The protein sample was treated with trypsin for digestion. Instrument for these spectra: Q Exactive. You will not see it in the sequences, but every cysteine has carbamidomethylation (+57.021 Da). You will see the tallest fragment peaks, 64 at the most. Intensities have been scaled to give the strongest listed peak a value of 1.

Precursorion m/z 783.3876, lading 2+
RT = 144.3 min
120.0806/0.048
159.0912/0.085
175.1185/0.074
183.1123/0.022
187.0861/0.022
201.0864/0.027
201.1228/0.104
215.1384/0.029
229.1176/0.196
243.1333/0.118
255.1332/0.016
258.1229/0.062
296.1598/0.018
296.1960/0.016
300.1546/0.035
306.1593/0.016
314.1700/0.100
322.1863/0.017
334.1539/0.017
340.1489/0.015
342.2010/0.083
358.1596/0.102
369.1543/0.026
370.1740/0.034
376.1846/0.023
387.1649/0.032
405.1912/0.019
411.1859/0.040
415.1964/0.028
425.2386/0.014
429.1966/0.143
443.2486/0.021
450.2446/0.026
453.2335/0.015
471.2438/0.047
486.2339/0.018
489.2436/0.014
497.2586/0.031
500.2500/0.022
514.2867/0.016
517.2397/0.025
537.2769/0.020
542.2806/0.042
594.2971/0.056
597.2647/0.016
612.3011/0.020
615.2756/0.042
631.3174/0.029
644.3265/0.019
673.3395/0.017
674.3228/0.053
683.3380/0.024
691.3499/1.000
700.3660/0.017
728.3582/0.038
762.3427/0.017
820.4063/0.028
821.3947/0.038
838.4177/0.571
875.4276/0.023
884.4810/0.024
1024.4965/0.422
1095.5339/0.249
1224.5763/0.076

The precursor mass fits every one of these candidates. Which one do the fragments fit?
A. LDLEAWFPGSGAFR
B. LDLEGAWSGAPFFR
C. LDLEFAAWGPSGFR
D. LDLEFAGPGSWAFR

LDLEAWFPGSGAFR, option A. Matched b and y ions stand at 16 for A, 7 for B, 7 for C and 8 for D.

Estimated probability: 99%
Identified fragments: {"imm F": 120.0806, "imm W": 159.0912, "y1": 175.1185, "internal EA": 201.0864, "a2": 201.1228, "internal LE-CO": 215.1384, "b2": 229.1176, "internal LE": 243.1333, "internal AW": 258.1229, "internal LEA-H2O": 296.1598, "internal WF-CO": 306.1593, "internal LEA": 314.1700, "y2": 322.1863, "internal WF": 334.1539, "internal DLE-H2O": 340.1489, "b3": 342.2010, "internal DLE": 358.1596, "internal EAW-H2O": 369.1543, "internal PGSGA": 370.1740, "internal EAW": 387.1649, "internal AWF": 405.1912, "internal DLEA": 429.1966, "a4": 443.2486, "y4": 450.2446, "b4-H2O": 453.2335, "b4": 471.2438, "internal LEAW": 500.2500, "a5": 514.2867, "internal PGSGAF": 517.2397, "y5": 537.2769, "b5": 542.2806, "y6": 594.2971, "y7-H2O": 673.3395, "y7-NH3": 674.3228, "y7": 691.3499, "a6": 700.3660, "b6": 728.3582, "y8-H2O": 820.4063, "y8-NH3": 821.3947, "y8": 838.4177, "b7": 875.4276, "y9": 1024.4965, "y10": 1095.5339, "y11": 1224.5763}